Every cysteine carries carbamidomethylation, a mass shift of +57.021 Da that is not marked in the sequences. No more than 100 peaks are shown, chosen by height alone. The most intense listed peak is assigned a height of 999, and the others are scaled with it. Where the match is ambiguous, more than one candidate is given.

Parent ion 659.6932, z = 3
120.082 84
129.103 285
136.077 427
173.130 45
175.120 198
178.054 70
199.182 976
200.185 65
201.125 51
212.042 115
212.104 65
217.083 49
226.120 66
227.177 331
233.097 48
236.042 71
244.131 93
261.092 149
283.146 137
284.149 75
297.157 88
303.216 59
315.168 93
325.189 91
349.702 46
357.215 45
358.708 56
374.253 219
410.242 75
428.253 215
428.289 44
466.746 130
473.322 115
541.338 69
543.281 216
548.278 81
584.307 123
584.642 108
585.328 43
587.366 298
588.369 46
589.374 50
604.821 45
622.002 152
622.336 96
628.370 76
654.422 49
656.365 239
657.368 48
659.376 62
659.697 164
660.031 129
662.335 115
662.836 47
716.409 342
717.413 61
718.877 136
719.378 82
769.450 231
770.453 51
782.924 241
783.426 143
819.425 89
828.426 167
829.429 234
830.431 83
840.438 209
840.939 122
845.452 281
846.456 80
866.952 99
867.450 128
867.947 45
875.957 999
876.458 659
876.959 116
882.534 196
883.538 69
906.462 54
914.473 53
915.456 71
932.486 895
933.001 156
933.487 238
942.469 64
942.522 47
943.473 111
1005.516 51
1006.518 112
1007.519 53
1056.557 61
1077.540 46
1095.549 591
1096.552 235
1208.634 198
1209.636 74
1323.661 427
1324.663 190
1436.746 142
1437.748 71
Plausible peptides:
* IIADKIDIYSEENVAKR (very strong, 99%)
Mods: none
Formula: C87H145N23O29
From protein: Putative hydroxylamine oxidoreductase hao (hao_2, A0A2C9CG41)
Protein positions: 355-371
Organism: Kuenenia stuttgartiensis
Observed mass: 1976.058 Da
Order not shown by the fragments: none
Peaks accounted for: 175.120 -> y1, 303.216 -> y2, 374.253 -> y3, 473.322 -> y4, 587.366 -> y5, 716.409 -> y6, 358.708 -> y6++, 845.452 -> y7, 932.486 -> y8, 466.746 -> y8++, 1095.549 -> y9, 548.278 -> y9++, 1208.634 -> y10, 604.821 -> y10++, 1323.661 -> y11, 662.335 -> y11++, 1436.746 -> y12, 718.877 -> y12++, 782.924 -> y13++, 840.438 -> y14++, 875.957 -> y15++, 584.307 -> y15+++, 622.002 -> y16+++, 227.177 -> b2, 541.338 -> b5, 654.422 -> b6, 769.450 -> b7, 882.534 -> b8, 349.702 -> y6-H2O++, 828.426 -> y7-NH3, 914.473 -> y8-H2O, 915.456 -> y8-NH3, 1077.540 -> y9-H2O, 866.952 -> y15-H2O++, 867.450 -> y15-NH3++, 829.429 -> b15-NH3++, 199.182 -> a2, 659.697 -> precursor+++, 217.083 -> int SE, 244.131 -> int DK, 315.168 -> int ADK, 357.215 -> int DKI, 428.253 -> int IADK, 136.077 -> Imm-Y, 200.185 -> a2 isotope, 584.642 -> y15+++ isotope, 588.369 -> y5 isotope, 622.336 -> y16+++ isotope, 660.031 -> precursor+++ isotope, 662.836 -> y11++ isotope, 717.413 -> y6 isotope, 719.378 -> y12++ isotope, 770.453 -> b7 isotope, 783.426 -> y13++ isotope, 840.939 -> y14++ isotope, 846.456 -> y7 isotope, 867.947 -> y15-NH3++ isotope, 876.458 -> y15++ isotope, 876.959 -> y15++ 2nd isotope, 883.538 -> b8 isotope, 933.487 -> y8 isotope, 1096.552 -> y9 isotope, 1209.636 -> y10 isotope, 1324.663 -> y11 isotope, 1437.748 -> y12 isotope

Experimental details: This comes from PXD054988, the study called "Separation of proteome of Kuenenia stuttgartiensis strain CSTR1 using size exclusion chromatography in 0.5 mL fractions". Origin (species): Candidatus Kuenenia stuttgartensis. The proteins were cleaved with trypsin. Acquisition: HCD on Orbitrap Fusion.